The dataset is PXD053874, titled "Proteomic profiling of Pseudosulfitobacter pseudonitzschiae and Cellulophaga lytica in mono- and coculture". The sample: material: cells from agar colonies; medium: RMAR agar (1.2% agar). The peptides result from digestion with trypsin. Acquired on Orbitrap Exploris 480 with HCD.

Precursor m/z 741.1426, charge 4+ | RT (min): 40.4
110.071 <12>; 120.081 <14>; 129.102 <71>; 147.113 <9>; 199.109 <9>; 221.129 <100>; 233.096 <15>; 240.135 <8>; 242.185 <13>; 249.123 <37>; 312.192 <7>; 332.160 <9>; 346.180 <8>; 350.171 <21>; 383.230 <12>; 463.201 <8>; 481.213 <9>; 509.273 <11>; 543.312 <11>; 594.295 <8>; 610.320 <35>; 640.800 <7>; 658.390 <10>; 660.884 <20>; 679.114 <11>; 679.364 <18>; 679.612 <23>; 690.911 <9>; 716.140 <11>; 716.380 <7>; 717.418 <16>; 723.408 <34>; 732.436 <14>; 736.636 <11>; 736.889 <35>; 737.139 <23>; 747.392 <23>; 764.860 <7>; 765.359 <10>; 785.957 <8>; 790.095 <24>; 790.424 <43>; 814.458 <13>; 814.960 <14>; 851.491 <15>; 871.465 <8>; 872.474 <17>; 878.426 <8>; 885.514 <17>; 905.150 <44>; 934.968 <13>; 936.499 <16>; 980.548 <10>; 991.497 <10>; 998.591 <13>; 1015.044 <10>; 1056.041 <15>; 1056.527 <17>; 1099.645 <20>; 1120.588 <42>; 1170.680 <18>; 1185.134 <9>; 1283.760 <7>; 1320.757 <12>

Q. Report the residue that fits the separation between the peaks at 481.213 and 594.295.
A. The interval measures 113.082 and matches leucine or isoleucine (L/I), residue mass 113.084.

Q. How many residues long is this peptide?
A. The peptide has 28 residues.

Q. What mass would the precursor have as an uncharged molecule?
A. It is 2960.541 Da, since (m/z − 1.00728) × 4 gives that value.

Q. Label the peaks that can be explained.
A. 147.113 (y(1)); 509.273 (y(5)); 610.320 (y(6)); 723.408 (y(7)); 851.491 (y(8)); 980.548 (y(9)); 1320.757 (y(13)); 660.884 (y(13)^2+); 717.418 (y(14)^2+); 785.957 (y(15)^2+); 814.458 (y(16)^2+); 543.312 (y(16)^3+); 936.499 (y(18)^2+); 1120.588 (y(22)^2+); 747.392 (y(22)^3+); 790.095 (y(23)^3+); 871.465 (y(25)^3+); 905.150 (y(26)^3+); 679.114 (y(26)^4+); 249.123 (b(2)); 350.171 (b(3)); 481.213 (b(4)); 594.295 (b(5)); 991.497 (b(9)); 764.860 (b(14)^2+); 878.426 (b(17)^2+); 934.968 (b(18)^2+); 1056.041 (b(20)^2+); 129.102 (y(1)-H2O); 332.160 (b(3)-H2O); 463.201 (b(4)-H2O); 221.129 (a(2)); 736.636 (parent-H2O^4+); 736.889 (parent-NH3^4+); 233.096 (TM internal); 242.185 (IK internal); 346.180 (TMI internal); 110.071 (imm(H)); 120.081 (imm(F)); 679.364 (y(26)^4+ isotope); 679.612 (y(26)^4+ 2nd isotope); 737.139 (parent-NH3^4+ isotope); 765.359 (b(14)^2+ isotope); 790.424 (y(23)^3+ isotope); 814.960 (y(16)^2+ isotope)

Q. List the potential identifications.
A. TFTMIKPDGVEN(deam)GHIGGILEKITSAGFK
Probability: 95%